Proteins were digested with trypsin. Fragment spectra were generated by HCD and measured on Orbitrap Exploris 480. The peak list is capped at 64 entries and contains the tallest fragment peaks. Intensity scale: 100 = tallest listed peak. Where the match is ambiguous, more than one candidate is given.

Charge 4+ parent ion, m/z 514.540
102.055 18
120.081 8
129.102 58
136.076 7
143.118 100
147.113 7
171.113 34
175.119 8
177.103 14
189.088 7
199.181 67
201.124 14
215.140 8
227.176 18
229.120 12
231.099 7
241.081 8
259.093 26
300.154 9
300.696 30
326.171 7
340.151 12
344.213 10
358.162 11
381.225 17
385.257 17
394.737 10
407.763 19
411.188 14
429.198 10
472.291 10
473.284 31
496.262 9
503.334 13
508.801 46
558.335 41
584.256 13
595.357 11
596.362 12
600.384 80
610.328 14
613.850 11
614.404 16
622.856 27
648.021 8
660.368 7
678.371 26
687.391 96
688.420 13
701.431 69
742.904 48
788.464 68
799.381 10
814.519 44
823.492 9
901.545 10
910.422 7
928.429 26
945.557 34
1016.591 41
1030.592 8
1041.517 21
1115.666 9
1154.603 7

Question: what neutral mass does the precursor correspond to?
M = (m/z − 1.00728) × 4 = 2054.131 Da.

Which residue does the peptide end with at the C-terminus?
Lysine, written K.

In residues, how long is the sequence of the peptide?
Residue count: 18.

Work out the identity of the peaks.
102.055 [E immonium]; 129.102 [y1-18]; 147.113 [y1]; 199.181 [a2]; 227.176 [b2]; 300.696 [y5^2+]; 326.171 [int. PVE]; 340.151 [int. VEE-18]; 344.213 [y6^2+]; 358.162 [int. VEE]; 394.737 [y7^2+]; 503.334 [y4]; 584.256 [int. PVEEE]; 600.384 [y5]; 610.328 [y16^3+]; 648.021 [y17^3+]; 742.904 [y13^2+]; 788.464 [y7]; 901.545 [y8]; 1030.592 [y9]; 1154.603 [b10]

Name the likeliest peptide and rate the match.
LLDTKPVEEEITSPSLRK
ID confidence: secure, 99%
Looks chimeric with: AVEEVAMISTKPLR (3+, m/z 515.29): 171.113 [b2]; 175.119 [y1]; 300.154 [b3]; 385.257 [y3]; 429.198 [b4]; 614.404 [y5]; 701.431 [y6]; 814.519 [y7]; 945.557 [y8]; 1016.591 [y9]; 1115.666 [y10]